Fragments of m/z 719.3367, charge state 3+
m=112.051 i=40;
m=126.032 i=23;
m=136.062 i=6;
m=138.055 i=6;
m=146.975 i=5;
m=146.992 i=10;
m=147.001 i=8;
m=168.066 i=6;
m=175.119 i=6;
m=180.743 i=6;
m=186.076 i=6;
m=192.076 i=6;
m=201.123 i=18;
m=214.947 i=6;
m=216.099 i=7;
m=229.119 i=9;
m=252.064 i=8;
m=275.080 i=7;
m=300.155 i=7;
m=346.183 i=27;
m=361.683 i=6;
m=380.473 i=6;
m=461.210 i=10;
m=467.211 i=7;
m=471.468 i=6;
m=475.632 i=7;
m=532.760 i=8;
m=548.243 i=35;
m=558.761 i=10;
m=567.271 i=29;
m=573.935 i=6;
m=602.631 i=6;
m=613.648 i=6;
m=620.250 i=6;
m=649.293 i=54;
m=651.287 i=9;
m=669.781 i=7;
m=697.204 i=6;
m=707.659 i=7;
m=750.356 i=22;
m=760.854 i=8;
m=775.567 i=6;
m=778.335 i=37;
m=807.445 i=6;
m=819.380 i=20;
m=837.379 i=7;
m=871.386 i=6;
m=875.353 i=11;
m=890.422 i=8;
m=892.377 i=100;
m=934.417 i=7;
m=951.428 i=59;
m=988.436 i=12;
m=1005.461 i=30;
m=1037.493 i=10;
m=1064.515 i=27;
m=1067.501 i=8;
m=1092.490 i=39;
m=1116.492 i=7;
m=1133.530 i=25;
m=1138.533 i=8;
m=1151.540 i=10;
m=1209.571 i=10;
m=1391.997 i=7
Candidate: NGVHNEVSNLSLNETSN[Deamidated]GNR (98%)
Calculated monoisotopic mass: 2154.9890 Da | Precursor error: -0.3 ppm | Matched intensity: 66% | Bond coverage: 14 of 19 | Source protein: pyridoxal 5'-phosphate synthase (glutamine hydrolyzing) (A0A913XTY1) | Protein positions: 81-100 | Taxon: Exaiptasia diaphana | Stretches of unproven order: N1-E6
Labelled peaks: 892.377 -> y8, 951.428 -> b9, 649.293 -> y6, 1092.490 -> y10, 778.335 -> y7, 548.243 -> y5, 1005.461 -> y9, 567.271 -> b11-H2O^2, 346.183 -> y3, 1064.515 -> b10, 1133.530 -> b11-H2O, 750.356 -> b7, 819.380 -> b8-H2O, 201.123 -> int LS, 988.436 -> y9-NH3, 875.353 -> y8-NH3, 461.210 -> y4, 1151.540 -> b11, 229.119 -> int EV, 651.287 -> b6, 532.760 -> b10^2, 467.211 -> b9-H2O^2, 934.417 -> b18^2, 837.379 -> b8, 175.119 -> y1

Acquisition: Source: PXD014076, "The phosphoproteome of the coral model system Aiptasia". Organism of origin: Exaiptasia diaphana. Sample details: material: whole anemones; extract: TiO2 phosphopeptide enrichment after high pH fractionation. Protein cleavage by trypsin. Multiply charged fragments may be listed at their singly charged m/z, since the data were charge-deconvoluted.